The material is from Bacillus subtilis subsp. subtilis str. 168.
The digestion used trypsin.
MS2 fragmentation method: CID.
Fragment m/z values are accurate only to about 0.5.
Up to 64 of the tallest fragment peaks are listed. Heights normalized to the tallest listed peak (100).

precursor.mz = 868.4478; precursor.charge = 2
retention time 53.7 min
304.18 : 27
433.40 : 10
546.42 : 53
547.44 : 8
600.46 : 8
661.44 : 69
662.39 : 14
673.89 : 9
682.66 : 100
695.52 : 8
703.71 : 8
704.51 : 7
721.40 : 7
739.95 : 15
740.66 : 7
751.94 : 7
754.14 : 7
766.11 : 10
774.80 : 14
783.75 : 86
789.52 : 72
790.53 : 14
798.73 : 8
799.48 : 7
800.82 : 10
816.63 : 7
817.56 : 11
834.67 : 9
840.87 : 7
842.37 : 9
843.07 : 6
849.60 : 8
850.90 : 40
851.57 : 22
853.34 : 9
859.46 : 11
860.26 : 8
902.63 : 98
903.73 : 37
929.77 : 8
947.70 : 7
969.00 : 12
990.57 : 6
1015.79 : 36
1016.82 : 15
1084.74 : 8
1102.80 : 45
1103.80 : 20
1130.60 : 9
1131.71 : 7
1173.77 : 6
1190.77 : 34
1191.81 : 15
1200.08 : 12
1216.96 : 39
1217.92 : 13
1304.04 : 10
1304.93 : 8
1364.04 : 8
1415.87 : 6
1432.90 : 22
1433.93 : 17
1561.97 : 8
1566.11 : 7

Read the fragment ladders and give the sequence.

A neutral mass of 1734.881 Da follows from the precursor at m/z 868.4478 with charge 2+.

From a start of water plus a proton (19.018), the y ions read from the C-terminal end:
y2 304.18: +285.16 = a gap, perhaps E + R, or V + W
y3 433.40: +129.22 = E
y4 546.42: +113.02 = L/I
y5 661.44: +115.02 = D
y6 789.52: +128.08 = K/Q
y7 902.63: +113.11 = L/I
y8 1015.79: +113.16 = L/I
y9 1102.80: +87.01 = S
y10 1216.96: +114.16 = N
y11 1364.04: +147.08 = F
What remains between the final y ion and the whole peptide (MH+)? 371.85 = possibly W + W

With a proton (1.007) as the starting point, the b ladder from the N-terminus reads:
b? 721.40: +720.39 = a stretch that the mass alone does not identify
b? 834.67: +113.27 = L/I
b? 947.70: +113.03 = L/I
b? 1190.77: +243.07 = a gap, perhaps D + K/Q, or E + N, or G + W, or R + S
b? 1432.90: +242.13 = a gap, perhaps E + L/I, or K/Q + N
b? 1561.97: +129.07 = E
Mass difference, last b ion to MH+ minus H2O: 155.91 = R

Sequence with mass gaps: (371.85 Da)FNSLL(K/Q)DLEER. L stands for leucine or isoleucine, which have the same mass.

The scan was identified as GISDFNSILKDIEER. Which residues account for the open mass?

371.85: GISD, 372.164 by calculation
Whole peptide: calculated 1734.879 Da, measured 1734.881.

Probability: 99%
Peak labels:
* 304.18 = y2
* 433.40 = y3
* 546.42 = y4
* 547.44 = y4+i
* 661.44 = y5
* 662.39 = y5+i
* 682.66 = y11(2+)
* 721.40 = b7
* 739.95 = y12(2+)
* 783.75 = y13(2+)
* 789.52 = y6
* 790.53 = y6+i
* 816.63 = b8-18
* 817.56 = b8-17
* 834.67 = b8
* 859.46 = precursor-18(2+)
* 902.63 = y7
* 903.73 = y7+i
* 947.70 = b9
* 1015.79 = y8
* 1016.82 = y8+i
* 1084.74 = y9-18
* 1102.80 = y9
* 1103.80 = y9+i
* 1173.77 = b11-17
* 1190.77 = b11
* 1191.81 = b11+i
* 1216.96 = y10
* 1217.92 = y10+i
* 1364.04 = y11
* 1415.87 = b13-17
* 1432.90 = b13
* 1433.93 = b13+i
* 1561.97 = b14